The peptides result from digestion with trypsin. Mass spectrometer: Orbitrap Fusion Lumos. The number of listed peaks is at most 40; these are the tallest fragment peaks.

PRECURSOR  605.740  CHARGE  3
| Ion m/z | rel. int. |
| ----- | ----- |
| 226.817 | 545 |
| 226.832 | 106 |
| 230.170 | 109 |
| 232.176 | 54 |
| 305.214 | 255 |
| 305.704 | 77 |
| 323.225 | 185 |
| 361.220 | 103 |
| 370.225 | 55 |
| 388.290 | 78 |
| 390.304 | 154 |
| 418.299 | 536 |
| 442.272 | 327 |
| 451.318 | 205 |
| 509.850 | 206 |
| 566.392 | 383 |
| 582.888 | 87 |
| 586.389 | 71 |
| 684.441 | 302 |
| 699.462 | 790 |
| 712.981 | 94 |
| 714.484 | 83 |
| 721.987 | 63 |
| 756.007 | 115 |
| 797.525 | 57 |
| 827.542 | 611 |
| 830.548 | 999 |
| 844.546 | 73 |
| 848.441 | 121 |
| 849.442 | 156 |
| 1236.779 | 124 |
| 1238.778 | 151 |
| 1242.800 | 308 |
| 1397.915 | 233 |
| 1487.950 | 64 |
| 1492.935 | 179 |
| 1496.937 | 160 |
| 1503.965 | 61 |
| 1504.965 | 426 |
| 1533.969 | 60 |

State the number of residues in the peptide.
It has 11 residues.

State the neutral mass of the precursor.
1814.198 Da [(m/z − 1.00728) × 3].

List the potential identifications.
1. [+304.2071]-LPAK[+304.2071]LPITVVR	near certain

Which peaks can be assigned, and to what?
cleaved tag 305.214; a1 390.304; b1 418.299; b4 2+ 509.850; b5 2+ 566.392; b3 586.389; y6 684.441; y10 2+ 699.462; b8-H2O 2+ 712.981; int. PAK[+304.2071]L 714.484; b8 2+ 721.987; y7 797.525; y10 1397.915